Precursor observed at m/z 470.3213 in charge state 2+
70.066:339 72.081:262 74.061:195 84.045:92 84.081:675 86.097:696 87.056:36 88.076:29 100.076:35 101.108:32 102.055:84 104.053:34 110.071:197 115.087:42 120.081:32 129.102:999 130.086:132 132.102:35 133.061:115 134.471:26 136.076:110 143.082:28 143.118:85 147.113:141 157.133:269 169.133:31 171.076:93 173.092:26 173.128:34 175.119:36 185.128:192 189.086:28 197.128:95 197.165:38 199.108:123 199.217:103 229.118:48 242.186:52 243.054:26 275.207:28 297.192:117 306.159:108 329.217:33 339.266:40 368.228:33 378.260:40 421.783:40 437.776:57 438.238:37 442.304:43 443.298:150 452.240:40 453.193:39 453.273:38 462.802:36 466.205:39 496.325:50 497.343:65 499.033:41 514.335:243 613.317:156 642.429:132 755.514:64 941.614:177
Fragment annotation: 147.11 is y1+, 275.21 is y2+, 443.30 is y4+, 514.34 is y5+, 642.43 is y6+, 755.51 is y7+, 378.26 is y7++, 185.13 is b2+, 497.34 is b5+, 129.10 is y1-H2O+, 130.09 is y1-NH3+, 329.22 is y3-NH3+, 157.13 is a2+, 297.19 is int(KAP), 368.23 is int(KAPA), 70.07 is immonium P, 84.08 is immonium K-NH3, 86.10 is immonium L/I, 101.11 is immonium K
Candidates:
- ALLKAPAKK (confidence 99%)
Formula: C44H82N12O10
Theoretical neutral mass: 938.6277 Da
Mass error: +0.4 ppm
Backbone bonds with an ion: 6 of 8
From protein: Leydig cell tumor 10 kDa protein homolog (C19orf53, Q9UNZ5)
Position in protein: 78-86
Observed mass: 938.628 Da

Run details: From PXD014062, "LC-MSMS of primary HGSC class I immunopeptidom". The sample comes from Homo sapiens. Tumor homogenized in CHAPS lysis buffer; MHC class I peptides immunoprecipitated with W6/32 antibody beads, dried; nano-LC C18 56-min gradient on Q Exactive HF, data-dependent top-20 MS/MS. Recorded for this sample: material: ovarian tumor tissue; clinical group: high-grade serous ovarian carcinoma; extract: MHC class I immunoprecipitated peptides (W6/32). Which protease was used? None; the peptides were measured undigested. The peptides were measured on Q Exactive HF.